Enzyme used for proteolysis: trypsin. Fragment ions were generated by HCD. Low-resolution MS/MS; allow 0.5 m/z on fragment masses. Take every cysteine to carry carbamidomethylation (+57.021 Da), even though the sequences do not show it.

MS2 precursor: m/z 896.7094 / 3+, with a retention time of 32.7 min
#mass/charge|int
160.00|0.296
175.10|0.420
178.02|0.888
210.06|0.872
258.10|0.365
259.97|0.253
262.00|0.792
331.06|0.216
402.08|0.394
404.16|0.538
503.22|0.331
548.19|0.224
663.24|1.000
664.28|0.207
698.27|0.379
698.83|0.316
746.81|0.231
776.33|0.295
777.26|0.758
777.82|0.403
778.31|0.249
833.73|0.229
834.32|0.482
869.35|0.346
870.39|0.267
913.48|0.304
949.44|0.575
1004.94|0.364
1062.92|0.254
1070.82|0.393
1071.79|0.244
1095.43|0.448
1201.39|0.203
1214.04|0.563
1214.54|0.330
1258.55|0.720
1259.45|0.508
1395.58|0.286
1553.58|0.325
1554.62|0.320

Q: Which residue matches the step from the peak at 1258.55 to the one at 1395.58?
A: The spacing of 137.03 matches histidine (H), whose residue mass is 137.06.

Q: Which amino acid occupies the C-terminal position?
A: Arginine, written R.

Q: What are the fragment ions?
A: y1 (175.10), y3 (404.16), y4 (503.22), y6 (776.33), y7 (913.48), y9 (1201.39), y10 (1258.55), y11 (1395.58), y11(2+) (698.27), y13 (1553.58), y13(2+) (777.26), y14(2+) (834.32), y15(2+) (869.35), y16(2+) (949.44), y18(2+) (1070.82), y21(2+) (1214.04), b2 (262.00), b5 (548.19), y18-NH3(2+) (1062.92), b3-H2O (331.06), b4-H2O (402.08), y5 or b6 (663.24), y10 isotope (1259.45), y13 isotope (1554.62)

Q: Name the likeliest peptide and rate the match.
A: TCSAQDQCALGTHGCQHICVNDR - 99%

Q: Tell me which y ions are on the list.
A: y1, y3, y4, y6, y7, y9, y10, y11, y13, y14, y15, y16, y18 and y21.

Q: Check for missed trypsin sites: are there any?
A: Missed sites: 0.

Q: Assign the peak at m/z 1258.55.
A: At m/z 1258.55 the ion is y10, which denotes the last 10 residues (GCQHICVNDR), charge 1+.

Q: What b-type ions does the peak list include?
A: b2 and b5.